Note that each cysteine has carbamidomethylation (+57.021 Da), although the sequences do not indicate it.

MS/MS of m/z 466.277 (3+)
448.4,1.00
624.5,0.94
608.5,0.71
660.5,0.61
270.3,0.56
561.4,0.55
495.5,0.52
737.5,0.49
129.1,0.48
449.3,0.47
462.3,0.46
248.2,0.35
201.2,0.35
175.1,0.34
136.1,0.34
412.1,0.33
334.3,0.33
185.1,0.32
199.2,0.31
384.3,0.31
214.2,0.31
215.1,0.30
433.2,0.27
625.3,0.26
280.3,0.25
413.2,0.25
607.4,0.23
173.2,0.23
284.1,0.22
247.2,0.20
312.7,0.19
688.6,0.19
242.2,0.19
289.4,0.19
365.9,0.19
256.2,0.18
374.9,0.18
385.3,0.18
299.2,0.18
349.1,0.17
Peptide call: RIPQELVVDVTK, probability 99%
Mods: none
Calculated mass: 1395.8086 Da
Explained intensity: 40%
Bond coverage: 7 of 11
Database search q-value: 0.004
Protein match: Large ribosomal subunit protein bL25 (rplY, Q9RX88)
Order taken from the database: R1-I2, P3-Q4, D9-V10, T11-K12
Assignments:
- a1 or y1-H2O, 129.1
- a2, 242.2
- y2, 248.2
- b2, 270.3
- b5^2, 312.7
- y4, 462.3
- b4, 495.5
- y5, 561.4
- b5-NH3, 607.4
- b5, 624.5
- y6, 660.5
- b6, 737.5

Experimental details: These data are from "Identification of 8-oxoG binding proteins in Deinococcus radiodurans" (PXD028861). The analysed material came from Deinococcus radiodurans R1 = ATCC 13939 = DSM 20539. Cleavage enzyme: trypsin. Note that fragmentation was by HCD. Low-resolution MS/MS; allow 0.5 m/z on fragment masses.